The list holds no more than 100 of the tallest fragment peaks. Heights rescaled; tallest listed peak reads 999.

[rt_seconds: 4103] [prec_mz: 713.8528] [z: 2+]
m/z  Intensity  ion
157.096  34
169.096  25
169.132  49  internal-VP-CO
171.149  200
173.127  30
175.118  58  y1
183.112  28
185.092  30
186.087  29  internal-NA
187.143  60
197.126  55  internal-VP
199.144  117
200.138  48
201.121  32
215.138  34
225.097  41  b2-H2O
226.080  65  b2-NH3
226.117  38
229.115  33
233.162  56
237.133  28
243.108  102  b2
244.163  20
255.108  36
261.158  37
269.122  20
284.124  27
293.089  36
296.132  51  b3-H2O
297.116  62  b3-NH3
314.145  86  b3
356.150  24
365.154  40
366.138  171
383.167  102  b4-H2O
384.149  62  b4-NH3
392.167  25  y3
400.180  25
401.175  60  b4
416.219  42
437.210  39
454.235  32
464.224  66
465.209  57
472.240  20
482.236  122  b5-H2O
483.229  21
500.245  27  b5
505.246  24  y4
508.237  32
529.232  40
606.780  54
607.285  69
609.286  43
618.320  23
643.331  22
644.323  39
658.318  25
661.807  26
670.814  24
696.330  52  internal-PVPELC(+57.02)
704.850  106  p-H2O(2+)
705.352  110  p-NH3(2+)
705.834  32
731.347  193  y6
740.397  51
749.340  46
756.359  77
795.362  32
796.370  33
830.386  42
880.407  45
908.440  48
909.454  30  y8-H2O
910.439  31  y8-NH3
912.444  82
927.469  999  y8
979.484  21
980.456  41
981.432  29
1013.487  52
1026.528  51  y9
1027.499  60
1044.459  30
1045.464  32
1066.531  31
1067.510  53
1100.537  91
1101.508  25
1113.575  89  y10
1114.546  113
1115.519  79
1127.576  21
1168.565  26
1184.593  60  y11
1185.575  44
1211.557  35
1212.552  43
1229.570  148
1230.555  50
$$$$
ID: QNASVPVPELC(+57.02)GR
ID confidence: 90%
Modifications: carbamidomethylation on C11; Molecular formula: C59H99N19O20S; Calculated mass: 1425.7034 Da; Error: -8.7 ppm; Bond coverage: 8 of 12; Neutral mass: 1425.691 Da

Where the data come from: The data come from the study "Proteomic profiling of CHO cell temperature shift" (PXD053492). The sample was taken from Cricetulus griseus. Conditions of this sample: strain: CHO-K1 (monoclonal antibody producing); material: cells; medium: SFM-II; treatment: 37 °C (no shift). Cleaved with trypsin. How were the spectra acquired? On Orbitrap Eclipse, using HCD.